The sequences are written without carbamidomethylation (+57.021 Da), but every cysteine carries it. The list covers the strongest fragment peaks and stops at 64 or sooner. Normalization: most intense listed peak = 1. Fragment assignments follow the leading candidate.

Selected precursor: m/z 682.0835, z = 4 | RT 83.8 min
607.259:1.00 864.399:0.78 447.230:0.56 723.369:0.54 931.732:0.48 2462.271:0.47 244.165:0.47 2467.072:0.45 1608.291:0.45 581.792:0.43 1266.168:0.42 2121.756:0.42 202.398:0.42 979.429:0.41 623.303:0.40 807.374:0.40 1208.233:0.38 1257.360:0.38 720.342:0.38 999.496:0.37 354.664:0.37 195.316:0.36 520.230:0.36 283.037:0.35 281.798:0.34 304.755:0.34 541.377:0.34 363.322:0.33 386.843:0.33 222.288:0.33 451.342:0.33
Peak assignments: 447.23 y(5); 581.79 b(11)++; 607.26 y(6); 623.30 b(12)-H2O++; 720.34 y(7); 723.37 b(14)-H2O++; 807.37 y(8); 864.40 y(9); 979.43 y(10)
Assignment: TNHIGHAGFLNTVTVSPDGSLCASGGR
Reliability: 90%
Modified residues: only the fixed ones | Theoretical neutral mass: 2724.3038 Da | Precursor mass error: +0.4 ppm | Intensity explained: 37% | Bond coverage: 7 of 26 | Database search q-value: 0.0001 | From protein: Small ribosomal subunit protein RACK1 (RACK1, A0A671VDH3) | Protein positions: 186-212 | Species: Sparus aurata | Observed mass: 2724.305 Da | Residues whose order the peaks leave open: T1-N11, T12-P17, A23-R27

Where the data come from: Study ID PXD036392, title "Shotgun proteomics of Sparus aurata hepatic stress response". The sample derives from Sparus aurata. Conditions of this sample: material: liver; trial: net handling; time: 45 days. Enzyme used for proteolysis: trypsin. The instrument used was Q Exactive.